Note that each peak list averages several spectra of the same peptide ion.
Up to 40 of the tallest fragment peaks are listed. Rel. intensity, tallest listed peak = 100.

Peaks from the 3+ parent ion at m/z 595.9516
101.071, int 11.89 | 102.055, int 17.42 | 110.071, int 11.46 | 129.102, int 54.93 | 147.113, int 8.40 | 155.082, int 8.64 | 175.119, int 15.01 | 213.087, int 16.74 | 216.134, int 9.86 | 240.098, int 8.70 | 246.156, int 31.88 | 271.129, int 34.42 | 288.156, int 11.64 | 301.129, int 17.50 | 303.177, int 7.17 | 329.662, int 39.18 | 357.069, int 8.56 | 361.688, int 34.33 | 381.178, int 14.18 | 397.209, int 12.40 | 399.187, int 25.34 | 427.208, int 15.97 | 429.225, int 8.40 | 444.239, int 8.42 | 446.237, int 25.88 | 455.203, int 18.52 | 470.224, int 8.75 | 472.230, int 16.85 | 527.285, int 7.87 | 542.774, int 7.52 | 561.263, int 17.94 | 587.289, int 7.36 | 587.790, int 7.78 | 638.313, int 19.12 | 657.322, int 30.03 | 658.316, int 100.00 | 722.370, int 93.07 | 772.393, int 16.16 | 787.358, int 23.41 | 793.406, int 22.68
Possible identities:
#1 K[+43.9898]YHPDVSKEPDAEAR (very high)
Molecular formula: C76H116N22O28
Calculated monoisotopic mass: 1784.8329 Da
Explained intensity: 50%
Cleavages seen: 7 of 14
From protein: Curved DNA-binding protein (cbpA, P36659)
Position in protein: 31-45
Species: Escherichia coli
Interpreted peaks: y1+ (175.12); y2+ (246.16); y4+ (446.24); y5+ (561.26); y6+ (658.32); y6++ (329.66); y7+ (787.36); y12++ (657.32); b3-H2O+ (455.20); int(PD) (213.09); int(SK) (216.13); int(YH) (301.13); int(PDVS) (399.19); int(VSKE) (444.24); int(KEPD) (470.22); int(PDVSK) (527.29); imm E (102.06); imm H (110.07)

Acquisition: Sample species: Escherichia coli. Precursor fragmentation: HCD.